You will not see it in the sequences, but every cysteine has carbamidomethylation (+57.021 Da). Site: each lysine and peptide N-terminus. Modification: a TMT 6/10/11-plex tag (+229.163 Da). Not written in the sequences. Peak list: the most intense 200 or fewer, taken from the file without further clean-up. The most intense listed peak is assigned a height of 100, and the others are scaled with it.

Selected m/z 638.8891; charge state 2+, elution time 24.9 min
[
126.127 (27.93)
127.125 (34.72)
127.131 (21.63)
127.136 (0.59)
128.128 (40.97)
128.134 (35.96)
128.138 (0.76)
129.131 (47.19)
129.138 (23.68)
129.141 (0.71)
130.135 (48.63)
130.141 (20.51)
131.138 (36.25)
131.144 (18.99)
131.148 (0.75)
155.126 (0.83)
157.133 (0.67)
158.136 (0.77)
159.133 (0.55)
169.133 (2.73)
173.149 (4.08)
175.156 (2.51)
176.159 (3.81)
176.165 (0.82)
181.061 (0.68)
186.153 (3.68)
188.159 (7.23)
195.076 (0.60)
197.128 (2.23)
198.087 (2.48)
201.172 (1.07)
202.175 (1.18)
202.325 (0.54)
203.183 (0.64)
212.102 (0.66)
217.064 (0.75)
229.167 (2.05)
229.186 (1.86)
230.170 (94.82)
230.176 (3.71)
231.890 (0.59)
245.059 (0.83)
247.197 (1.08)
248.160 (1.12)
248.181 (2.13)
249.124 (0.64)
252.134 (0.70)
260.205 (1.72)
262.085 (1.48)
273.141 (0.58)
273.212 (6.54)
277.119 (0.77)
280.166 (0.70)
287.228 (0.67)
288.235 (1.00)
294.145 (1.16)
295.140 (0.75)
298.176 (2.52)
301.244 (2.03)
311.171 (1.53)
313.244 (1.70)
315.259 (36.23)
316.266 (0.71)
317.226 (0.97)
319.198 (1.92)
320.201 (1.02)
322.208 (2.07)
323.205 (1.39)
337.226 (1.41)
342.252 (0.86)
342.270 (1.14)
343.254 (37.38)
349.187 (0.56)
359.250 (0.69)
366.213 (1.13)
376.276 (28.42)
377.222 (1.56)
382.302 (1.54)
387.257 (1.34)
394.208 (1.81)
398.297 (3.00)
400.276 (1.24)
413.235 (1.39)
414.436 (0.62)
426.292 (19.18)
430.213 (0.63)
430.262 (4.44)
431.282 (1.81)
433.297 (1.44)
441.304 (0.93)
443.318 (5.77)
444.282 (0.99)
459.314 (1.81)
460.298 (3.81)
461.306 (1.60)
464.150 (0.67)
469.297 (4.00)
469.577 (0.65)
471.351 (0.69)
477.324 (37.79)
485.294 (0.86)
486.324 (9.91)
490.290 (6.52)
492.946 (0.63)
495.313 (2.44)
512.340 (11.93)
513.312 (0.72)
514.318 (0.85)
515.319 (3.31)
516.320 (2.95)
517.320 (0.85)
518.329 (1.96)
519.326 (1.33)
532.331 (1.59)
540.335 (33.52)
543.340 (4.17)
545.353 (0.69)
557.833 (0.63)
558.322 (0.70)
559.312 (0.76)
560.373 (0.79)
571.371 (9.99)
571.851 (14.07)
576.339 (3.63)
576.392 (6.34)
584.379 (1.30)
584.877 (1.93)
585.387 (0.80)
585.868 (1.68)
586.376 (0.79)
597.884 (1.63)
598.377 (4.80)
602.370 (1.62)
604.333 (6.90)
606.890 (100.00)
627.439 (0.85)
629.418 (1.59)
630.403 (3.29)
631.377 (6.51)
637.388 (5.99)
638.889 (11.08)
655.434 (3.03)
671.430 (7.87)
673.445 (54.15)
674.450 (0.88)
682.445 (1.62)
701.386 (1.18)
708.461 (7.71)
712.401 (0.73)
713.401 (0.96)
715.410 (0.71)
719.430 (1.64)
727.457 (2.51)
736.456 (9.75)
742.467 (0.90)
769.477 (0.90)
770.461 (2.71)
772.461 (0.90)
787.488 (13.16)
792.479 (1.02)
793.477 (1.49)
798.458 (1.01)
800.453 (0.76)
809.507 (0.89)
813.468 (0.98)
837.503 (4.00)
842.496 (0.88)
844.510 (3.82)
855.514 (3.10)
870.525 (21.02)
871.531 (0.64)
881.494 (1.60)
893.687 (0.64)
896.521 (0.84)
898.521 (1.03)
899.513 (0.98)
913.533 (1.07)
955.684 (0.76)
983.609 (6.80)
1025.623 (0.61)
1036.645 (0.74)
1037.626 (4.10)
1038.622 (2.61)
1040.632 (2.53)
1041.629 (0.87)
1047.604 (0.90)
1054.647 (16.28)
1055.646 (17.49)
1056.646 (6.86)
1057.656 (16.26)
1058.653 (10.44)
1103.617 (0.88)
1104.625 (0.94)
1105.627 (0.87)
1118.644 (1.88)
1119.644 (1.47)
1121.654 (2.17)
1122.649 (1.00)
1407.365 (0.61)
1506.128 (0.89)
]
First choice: LM(+15.99)NPVTK
ID confidence: very strong
Other candidates: none
Modified residues: oxidation on M2; Calculated mass: 1275.7626 Da; Precursor error: +0.8 ppm; Matched intensity: 72%; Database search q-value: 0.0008; Protein match: Vesicular glutamate transporter 1 (Slc17a7, Q62634); Location: 284-290; Observed mass: 1275.764 Da
Identified fragments: 126.127 is tag reporter, 127.125 is tag reporter, 127.131 is tag reporter, 127.136 is tag reporter, 128.128 is tag reporter, 128.134 is tag reporter, 128.138 is tag reporter, 129.131 is tag reporter, 129.138 is tag reporter, 129.141 is tag reporter, 130.135 is tag reporter, 130.141 is tag reporter, 131.138 is tag reporter, 131.144 is tag reporter, 131.148 is tag reporter, 230.170 is whole tag, 280.166 is int. PVT-H2O, 298.176 is int. PVT, 311.171 is int. NPV, 315.259 is a_1, 316.266 is a_1 iso1, 337.226 is y_4²⁺, 343.254 is b_1, 359.250 is y_1-NH3, 376.276 is y_1, 426.292 is b_2-CH4SO, 459.314 is y_2-H2O, 460.298 is y_2-NH3, 461.306 is y_2-NH3 iso1, 477.324 is y_2, 490.290 is b_2, 540.335 is b_3-CH4SO, 576.339 is a_3, 576.392 is y_3, 604.333 is b_3, 606.890 is prec-CH4SO²⁺, 637.388 is b_4-CH4SO, 638.889 is prec²⁺, 655.434 is y_4-H2O, 673.445 is y_4, 674.450 is y_4 iso1, 701.386 is b_4, 736.456 is b_5-CH4SO, 769.477 is y_5-H2O, 770.461 is y_5-NH3, 772.461 is a_5, 787.488 is y_5, 800.453 is b_5, 837.503 is b_6-CH4SO, 870.525 is y_6-CH4SO, 871.531 is y_6-CH4SO iso1

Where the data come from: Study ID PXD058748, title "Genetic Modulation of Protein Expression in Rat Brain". Taxonomy: Rattus norvegicus. Sample conditions: material: whole brain. Proteolytic enzyme: trypsin. The fragmentation method was HCD, and the measurements were made on Orbitrap Fusion.